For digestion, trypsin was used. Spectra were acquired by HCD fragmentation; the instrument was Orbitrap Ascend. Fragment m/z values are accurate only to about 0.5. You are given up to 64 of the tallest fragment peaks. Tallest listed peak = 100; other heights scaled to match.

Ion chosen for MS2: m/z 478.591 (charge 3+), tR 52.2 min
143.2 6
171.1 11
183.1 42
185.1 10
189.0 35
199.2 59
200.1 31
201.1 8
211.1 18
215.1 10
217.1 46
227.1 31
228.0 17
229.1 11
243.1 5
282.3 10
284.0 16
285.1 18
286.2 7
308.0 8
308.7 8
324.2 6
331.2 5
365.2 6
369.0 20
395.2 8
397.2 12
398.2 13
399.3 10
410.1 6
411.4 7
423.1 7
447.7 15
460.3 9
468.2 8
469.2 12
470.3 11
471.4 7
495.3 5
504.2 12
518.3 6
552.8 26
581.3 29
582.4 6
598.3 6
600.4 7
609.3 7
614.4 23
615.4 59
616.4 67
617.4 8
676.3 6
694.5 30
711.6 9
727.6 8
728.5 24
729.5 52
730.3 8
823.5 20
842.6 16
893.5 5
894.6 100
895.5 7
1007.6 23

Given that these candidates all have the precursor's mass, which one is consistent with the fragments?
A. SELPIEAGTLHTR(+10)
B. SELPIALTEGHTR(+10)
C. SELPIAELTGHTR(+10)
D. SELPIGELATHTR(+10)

C; SELPIAELTGHTR(+10). b and y ions matched: 12 for A, 12 for B, 14 for C and 11 for D.

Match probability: 99%
Fragment ions: [(185.1, "y1"), (189.0, "a2"), (199.2, "b2-18"), (217.1, "b2"), (369.0, "y10^3+"), (423.1, "y3"), (447.7, "y8^2+"), (495.3, "y9-18^2+"), (504.2, "y9^2+"), (552.8, "y10^2+"), (581.3, "y5"), (582.4, "y5 13C"), (600.4, "y11-18^2+"), (609.3, "y11^2+"), (616.4, "b12-18^2+"), (694.5, "y6"), (823.5, "y7"), (894.6, "y8"), (895.5, "y8 13C"), (1007.6, "y9")]